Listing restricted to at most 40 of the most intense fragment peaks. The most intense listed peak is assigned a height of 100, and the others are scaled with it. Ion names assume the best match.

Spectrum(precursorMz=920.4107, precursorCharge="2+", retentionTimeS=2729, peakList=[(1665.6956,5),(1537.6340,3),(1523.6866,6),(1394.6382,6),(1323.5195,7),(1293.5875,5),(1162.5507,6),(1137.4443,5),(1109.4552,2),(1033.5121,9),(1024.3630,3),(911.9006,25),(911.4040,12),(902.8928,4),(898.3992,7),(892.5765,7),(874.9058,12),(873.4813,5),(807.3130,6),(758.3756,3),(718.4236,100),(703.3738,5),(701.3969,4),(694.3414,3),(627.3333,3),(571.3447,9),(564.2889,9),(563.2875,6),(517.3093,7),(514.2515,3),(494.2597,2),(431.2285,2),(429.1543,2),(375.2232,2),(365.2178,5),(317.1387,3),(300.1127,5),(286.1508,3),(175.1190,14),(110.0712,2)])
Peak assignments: 175.1190: y1; 517.3093: y4; 703.3738: y6; 873.4813: y8; 1033.5121: y9; 1162.5507: y10; 1293.5875: y11; 1394.6382: y12; 1523.6866: y13; 317.1387: b2; 807.3130: b6; 1024.3630: b8; 1137.4443: b9; 1323.5195: b11; 1537.6340: b13; 1665.6956: b14; 286.1508: y2-17; 300.1127: b2-17; 429.1543: b3-17; 1109.4552: a9; 911.4040: precursor-18^2+; 911.9006: precursor-17^2+
Putative peptide: C[Carbamidomethyl]RETMEC[Carbamidomethyl]GLGETLQR, 0.99
PTMs: carbamidomethylation on C1 and carbamidomethylation on C7
Calculated monoisotopic mass: 1838.8073 Da
Precursor error: -0.3 ppm
Bonds covered: 11 of 14
Protein: Biogenesis of lysosome-related organelles complex 1 subunit 5 (Bloc1s5, Q8R015)

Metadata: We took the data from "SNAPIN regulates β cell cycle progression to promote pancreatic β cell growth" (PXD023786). Taxonomy: Mus musculus. Sample details: strain: Min6; material: pancreatic beta cell line cells; treatment: anti-Flag pull-down; extract: Flag immunoprecipitation eluate. The proteins were cleaved with trypsin. The fragmentation method was HCD, and the measurements were made on Orbitrap Fusion Lumos.